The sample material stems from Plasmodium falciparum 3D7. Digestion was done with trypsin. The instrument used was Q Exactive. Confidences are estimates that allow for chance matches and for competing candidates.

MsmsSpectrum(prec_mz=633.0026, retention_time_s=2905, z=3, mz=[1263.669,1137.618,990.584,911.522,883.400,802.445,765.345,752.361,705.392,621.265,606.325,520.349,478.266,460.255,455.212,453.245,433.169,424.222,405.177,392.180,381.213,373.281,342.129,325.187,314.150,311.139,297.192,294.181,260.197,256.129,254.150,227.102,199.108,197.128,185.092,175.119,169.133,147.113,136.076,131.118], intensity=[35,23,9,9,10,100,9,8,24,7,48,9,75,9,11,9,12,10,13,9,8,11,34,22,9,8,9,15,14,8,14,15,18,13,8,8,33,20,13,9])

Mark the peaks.
147.11 → y1
294.18 → y2
381.21 → y3
478.27 → y4
606.33 → y6
705.39 → y7
802.45 → y8
752.36 → b6
883.40 → b7
460.26 → y4-18
169.13 → internal-VP-28
185.09 → internal-PS
197.13 → internal-VP
254.15 → internal-PVG
256.13 → internal-APS
325.19 → internal-PVGA
405.18 → internal-FQE

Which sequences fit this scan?
* LSFQEFMIVPVGAPSFK, 0.99
Probably co-isolated: AQGIATTIPEDLYFLIK, charge 3, m/z 631.68; its peaks: y2 260.20, y3 373.28, y4 520.35, y7 911.52, y9 1137.62